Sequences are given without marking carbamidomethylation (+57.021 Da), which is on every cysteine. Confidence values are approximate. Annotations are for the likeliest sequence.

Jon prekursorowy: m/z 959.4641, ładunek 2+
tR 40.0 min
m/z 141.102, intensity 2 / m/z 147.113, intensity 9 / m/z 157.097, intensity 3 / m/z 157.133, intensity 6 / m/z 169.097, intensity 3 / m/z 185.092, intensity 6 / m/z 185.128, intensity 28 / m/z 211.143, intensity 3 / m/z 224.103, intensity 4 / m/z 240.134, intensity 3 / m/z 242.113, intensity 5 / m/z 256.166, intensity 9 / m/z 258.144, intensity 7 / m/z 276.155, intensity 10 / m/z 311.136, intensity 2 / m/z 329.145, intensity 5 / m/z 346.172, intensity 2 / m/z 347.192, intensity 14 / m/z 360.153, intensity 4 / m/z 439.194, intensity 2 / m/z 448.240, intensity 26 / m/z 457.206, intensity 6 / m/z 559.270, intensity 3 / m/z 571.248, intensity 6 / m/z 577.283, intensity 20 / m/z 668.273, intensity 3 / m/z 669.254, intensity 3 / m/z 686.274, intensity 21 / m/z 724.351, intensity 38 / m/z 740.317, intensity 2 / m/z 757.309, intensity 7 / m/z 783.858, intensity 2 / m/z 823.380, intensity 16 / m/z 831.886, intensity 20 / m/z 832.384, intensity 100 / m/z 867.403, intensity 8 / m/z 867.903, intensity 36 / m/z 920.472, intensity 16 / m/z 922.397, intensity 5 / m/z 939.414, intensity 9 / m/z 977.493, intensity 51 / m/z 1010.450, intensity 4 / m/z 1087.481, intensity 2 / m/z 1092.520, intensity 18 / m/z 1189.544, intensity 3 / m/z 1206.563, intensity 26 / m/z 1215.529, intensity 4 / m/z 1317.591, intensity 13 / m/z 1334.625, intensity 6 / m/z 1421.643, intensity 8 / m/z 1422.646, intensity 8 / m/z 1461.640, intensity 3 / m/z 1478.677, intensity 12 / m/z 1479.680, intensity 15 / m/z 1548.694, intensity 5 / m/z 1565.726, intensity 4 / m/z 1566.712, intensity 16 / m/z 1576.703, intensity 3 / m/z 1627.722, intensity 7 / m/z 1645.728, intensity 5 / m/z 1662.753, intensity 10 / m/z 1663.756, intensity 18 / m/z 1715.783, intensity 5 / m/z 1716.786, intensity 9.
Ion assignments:
141.10: int AP-CO
147.11: y1
157.10: int PS-CO
157.13: a2
169.10: int AP
185.09: int PS
185.13: b2
224.10: int PSG-H2O
240.13: int AAP
242.11: int PSG
256.17: b3
258.14: y2-H2O
276.16: y2
329.15: int PSGS
347.19: y3
360.15: int SGSQ
448.24: y4
457.21: int PSGSQ
559.27: y5-H2O
571.25: int PSGSQN
577.28: y5
724.35: y6
831.89: y16(2+)
867.40: y17(2+)
920.47: y8
977.49: y9
1092.52: y10
1189.54: y11-NH3
1206.56: y11
1317.59: y12-NH3
1334.63: y12
1421.64: y13
1422.65: y13+i
1461.64: y14-NH3
1478.68: y14
1479.68: y14+i
1548.69: y15-NH3
1645.73: y16-NH3
1662.75: y16
1663.76: y16+i
1715.78: y17-H2O
1716.79: y17-H2O+i
Peptide: IAAPSGSQNDGPVFETAEK
Probability correct: 99%
PTMs: none; Elemental formula: C82H128N22O31; Intensity explained: 65%; Bonds covered: 15 of 18; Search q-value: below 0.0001; Protein: MGS-like domain-containing protein (SMACR_05730, A0A8S8ZBR0); Protein positions: 561-579; Observed mass: 1916.914 Da; Specificity: one end was not made by the enzyme; Order not fixed by the main ion series: I1-A2, P4-S5, P12-V13

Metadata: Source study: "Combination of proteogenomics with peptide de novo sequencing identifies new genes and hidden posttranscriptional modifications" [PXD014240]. The biological source of the sample is Sordaria macrospora. Recorded for this sample: strain: R19027 (wild type); genotype: wild type; genome: PRJNA391581; material: mycelium; time: 7 days; medium: BMM liquid medium; method: trypsin digestion, pH 8. The protein sample was treated with trypsin for digestion.